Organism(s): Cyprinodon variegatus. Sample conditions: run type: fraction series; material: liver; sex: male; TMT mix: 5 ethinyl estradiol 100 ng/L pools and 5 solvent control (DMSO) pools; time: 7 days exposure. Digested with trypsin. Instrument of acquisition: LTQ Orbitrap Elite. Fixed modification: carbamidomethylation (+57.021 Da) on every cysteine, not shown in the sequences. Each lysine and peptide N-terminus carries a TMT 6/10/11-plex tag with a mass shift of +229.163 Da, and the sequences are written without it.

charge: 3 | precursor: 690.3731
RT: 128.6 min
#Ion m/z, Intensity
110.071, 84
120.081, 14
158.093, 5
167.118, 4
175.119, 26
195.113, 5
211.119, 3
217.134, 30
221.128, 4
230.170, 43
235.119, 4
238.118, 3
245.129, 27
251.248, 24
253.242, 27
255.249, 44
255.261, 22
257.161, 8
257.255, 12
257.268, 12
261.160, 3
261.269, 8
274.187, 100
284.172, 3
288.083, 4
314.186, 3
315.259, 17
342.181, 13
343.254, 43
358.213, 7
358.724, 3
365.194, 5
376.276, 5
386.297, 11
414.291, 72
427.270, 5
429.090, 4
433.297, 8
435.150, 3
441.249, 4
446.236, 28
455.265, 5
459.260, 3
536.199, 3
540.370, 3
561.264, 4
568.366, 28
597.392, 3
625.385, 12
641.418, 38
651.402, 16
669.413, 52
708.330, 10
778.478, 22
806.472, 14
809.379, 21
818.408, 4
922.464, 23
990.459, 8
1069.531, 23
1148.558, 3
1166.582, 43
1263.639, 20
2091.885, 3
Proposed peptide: LAPGTHPPFLTFDGDVR 0.99
Modifications: only the fixed ones
Formula: C93[13C]4H146N23[15N]O26
Calculated monoisotopic mass: 2068.0945 Da
Explained intensity: 79%
Cleavages seen: 15 of 16
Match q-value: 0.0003
Identified fragments:
imm. H: 110.07
imm. F: 120.08
y1-NH3: 158.09
y1: 175.12
y3^2+: 195.11
int. PF-CO: 217.13
cleaved tag: 230.17
int. HP: 235.12
int. PF: 245.13
y2-NH3: 257.16
int. FL: 261.16
y2: 274.19
int. DGD: 288.08
a1: 315.26
int. PPF: 342.18
b1: 343.25
int. PFL: 358.21
a2: 386.30
b2: 414.29
int. FDGD: 435.15
y4: 446.24
int. PPFL: 455.27
int. PFLT: 459.26
a4: 540.37
y5: 561.26
b4: 568.37
a5: 641.42
b5-H2O: 651.40
b5: 669.41
y6: 708.33
a6: 778.48
b6: 806.47
y7: 809.38
y8: 922.46
y9: 1069.53
y10: 1166.58
y11: 1263.64